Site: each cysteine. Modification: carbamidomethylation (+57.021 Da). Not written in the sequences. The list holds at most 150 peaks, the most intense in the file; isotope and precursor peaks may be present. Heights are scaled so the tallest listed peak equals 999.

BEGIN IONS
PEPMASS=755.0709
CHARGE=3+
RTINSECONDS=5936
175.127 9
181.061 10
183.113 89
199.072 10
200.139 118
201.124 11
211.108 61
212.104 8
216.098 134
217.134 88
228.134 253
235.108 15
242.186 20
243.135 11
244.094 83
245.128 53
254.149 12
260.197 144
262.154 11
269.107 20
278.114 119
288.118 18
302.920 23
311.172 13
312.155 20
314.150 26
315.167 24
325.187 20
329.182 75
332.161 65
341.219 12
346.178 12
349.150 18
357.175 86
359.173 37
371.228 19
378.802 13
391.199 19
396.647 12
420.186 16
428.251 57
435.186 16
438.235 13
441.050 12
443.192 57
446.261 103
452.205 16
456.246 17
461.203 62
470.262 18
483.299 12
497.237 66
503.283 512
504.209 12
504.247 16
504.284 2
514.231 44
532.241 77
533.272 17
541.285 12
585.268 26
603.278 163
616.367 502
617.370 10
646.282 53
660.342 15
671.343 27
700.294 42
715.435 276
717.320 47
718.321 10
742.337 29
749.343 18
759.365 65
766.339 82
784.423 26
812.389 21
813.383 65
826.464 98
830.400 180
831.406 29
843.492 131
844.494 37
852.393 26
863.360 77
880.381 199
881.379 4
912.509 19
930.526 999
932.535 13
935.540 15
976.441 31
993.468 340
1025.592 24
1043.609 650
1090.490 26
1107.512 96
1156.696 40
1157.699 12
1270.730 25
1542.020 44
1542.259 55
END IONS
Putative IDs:
#1 INPFSEAAYNILSQVLGGEIK (99%)
Elemental formula: C103H163N25O32
Monoisotopic mass: 2262.1896 Da
Matched intensity: 84%
Backbone bonds with an ion: 14 of 20
Precursor neutral mass: 2262.191 Da
Specificity: one end was not made by the enzyme
Fragment ions: int. LS-H2O 183.11 | a2 200.14 | int. LS 201.12 | b2-NH3 211.11 | int. NP 212.10 | int. SQ 216.10 | int. PF-CO 217.13 | b2 228.13 | int. FS 235.11 | y2-H2O 242.19 | int. EI 243.14 | int. GGE 244.09 | int. PF 245.13 | y2 260.20 | int. YN 278.11 | int. SEA 288.12 | int. LSQ-H2O 311.17 | int. PFS-H2O 314.15 | int. SQV 315.17 | b3 325.19 | int. LSQ 329.18 | int. PFS 332.16 | int. NIL 341.22 | int. AYN 349.15 | int. LGGE 357.18 | int. NPF 359.17 | y3-H2O 371.23 | int. YNI 391.20 | int. AAYN 420.19 | y4-H2O 428.25 | int. FSEA 435.19 | y4 446.26 | int. PFSE 461.20 | y5 503.28 | int. YNIL 504.28 | int. PFSEA 532.24 | int. PFSEAA 603.28 | y6 616.37 | y6 13C 617.37 | y7 715.44 | b7-NH3 742.34 | b7 759.37 | b8-H2O 812.39 | b8-NH3 813.38 | y8-NH3 826.46 | b8 830.40 | b8 13C 831.41 | y8 843.49 | y8 13C 844.49 | y9-H2O 912.51 | y9 930.53 | b9-NH3 976.44 | b9 993.47 | y10-H2O 1025.59 | y10 1043.61 | b10-NH3 1090.49 | b10 1107.51 | y11 1156.70 | y11 13C 1157.70 | y12 1270.73

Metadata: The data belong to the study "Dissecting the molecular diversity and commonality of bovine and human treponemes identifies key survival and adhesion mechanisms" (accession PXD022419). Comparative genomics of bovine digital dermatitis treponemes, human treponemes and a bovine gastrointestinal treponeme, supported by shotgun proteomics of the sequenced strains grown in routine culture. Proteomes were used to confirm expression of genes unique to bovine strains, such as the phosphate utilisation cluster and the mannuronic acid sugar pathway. Recorded for this sample: organism: Treponema phagedenis; material: cell pellet. Proteins were cut into peptides with trypsin. Note that the instrument was Q Exactive.